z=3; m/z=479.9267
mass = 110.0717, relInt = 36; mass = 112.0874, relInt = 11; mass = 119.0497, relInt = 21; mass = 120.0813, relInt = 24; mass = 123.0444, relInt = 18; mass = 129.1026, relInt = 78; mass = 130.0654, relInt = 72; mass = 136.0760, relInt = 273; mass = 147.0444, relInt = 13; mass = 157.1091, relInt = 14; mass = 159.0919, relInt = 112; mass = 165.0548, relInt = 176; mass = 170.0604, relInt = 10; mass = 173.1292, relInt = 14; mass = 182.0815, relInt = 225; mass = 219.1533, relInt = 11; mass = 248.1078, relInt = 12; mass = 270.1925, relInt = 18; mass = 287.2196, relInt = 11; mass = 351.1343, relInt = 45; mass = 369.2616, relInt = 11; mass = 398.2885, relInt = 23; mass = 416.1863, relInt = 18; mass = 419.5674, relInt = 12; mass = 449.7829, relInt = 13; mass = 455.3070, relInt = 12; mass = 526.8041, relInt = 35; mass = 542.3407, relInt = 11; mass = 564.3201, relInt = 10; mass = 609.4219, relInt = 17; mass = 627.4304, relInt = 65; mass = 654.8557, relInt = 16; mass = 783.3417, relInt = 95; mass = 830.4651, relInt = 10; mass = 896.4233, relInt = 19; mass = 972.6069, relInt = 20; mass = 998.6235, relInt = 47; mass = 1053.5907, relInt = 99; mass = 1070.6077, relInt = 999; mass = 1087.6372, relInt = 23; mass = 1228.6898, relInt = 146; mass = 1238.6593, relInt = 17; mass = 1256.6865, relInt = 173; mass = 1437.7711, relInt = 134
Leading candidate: RLKGSLSRGDWY
Chance of being right: 99%
Other candidates: none
Elemental formula: C64H100N20O18
Calculated monoisotopic mass: 1436.7524 Da
Mass error: +4.0 ppm
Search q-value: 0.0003
Protein's organism: Homo sapiens
Neutral mass: 1436.758 Da
Fragment ions:
imm R-NH3: 112.0874
imm Y: 136.0760
imm W: 159.0919
y1: 182.0815
b4-H2O^2: 219.1533
b2: 270.1925
b3: 398.2885
internal-SRGD: 416.1863
b8^2: 449.7829
b4: 455.3070
b10-H2O^2: 526.8041
b5: 542.3407
y6: 783.3417
y7: 896.4233
b10: 1070.6077
a11: 1228.6898
b11: 1256.6865

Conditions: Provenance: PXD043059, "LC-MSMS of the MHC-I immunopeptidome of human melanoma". Taxon: Homo sapiens. Conditions of this sample: extract: MHC class I immunoprecipitated peptides. Data were acquired on peptides that had not been treated with a protease. For these measurements the instrument was orbitrap.